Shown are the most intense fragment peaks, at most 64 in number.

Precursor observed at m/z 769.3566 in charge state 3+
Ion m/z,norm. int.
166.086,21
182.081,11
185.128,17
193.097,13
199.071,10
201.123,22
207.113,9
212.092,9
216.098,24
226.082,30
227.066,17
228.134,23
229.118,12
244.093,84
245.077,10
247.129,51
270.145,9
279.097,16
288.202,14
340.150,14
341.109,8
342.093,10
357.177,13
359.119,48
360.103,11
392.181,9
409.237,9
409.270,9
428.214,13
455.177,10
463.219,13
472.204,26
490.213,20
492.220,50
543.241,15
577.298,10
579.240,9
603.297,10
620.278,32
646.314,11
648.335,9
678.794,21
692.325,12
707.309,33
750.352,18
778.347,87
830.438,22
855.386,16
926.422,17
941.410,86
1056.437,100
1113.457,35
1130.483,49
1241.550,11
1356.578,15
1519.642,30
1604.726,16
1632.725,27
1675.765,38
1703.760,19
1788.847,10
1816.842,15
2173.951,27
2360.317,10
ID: RGYDQSAYDGKDYIALNEDL
Estimated confidence: 0.99
Modified residues: none | Chemical formula: C100H148N26O37 | Calculated mass: 2305.0499 Da | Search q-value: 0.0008 | Source protein: HLA class I histocompatibility antigen, C alpha chain (HLA-C, P10321) | Residues: 135-154 | Species: Homo sapiens | Precursor neutral mass: 2305.048 Da | Residues whose order the peaks leave open: R1-D4, N17-E18, D19-L20
Assignments:
1056.437  b9
778.347  b7
941.410  b8
244.093  int. DQ
247.129  y2
492.220  b4
359.119  int. NED
1675.765  a15
1113.457  b10
707.309  b6
620.278  b5
1519.642  b13
1632.725  b14
472.204  y4-H2O
216.098  int. QS
228.134  int. LN
678.794  b12(2+)
490.213  y4
1703.760  b15
750.352  a7
227.066  int. ED-H2O
185.128  int. IA
279.097  int. YD
1604.726  a14
1356.578  b12
1816.842  b16
357.177  int. LNE
428.214  int. ALNE
463.219  int. DYIA
229.118  y2-H2O
1241.550  b11
245.077  int. ED
1788.847  a16
603.297  y5
392.181  int. DYI
341.109  int. NED-H2O

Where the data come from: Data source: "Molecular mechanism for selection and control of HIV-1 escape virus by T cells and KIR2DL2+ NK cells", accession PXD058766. The study's record names Homo sapiens and Human immunodeficiency virus 1. Recorded for this sample: strain: CD4.221-C*12:02; material: B lymphoblastoid cells; treatment: HIV-1 NL4-3 PolV472A infection; genotype: virus Pol V472A mutant; time: 3 days post infection; extract: HLA class I peptides (W6/32 immunoprecipitation); fraction: odd fraction pool. These are peptides measured without any protease digest. Which instrument? Q Exactive HF.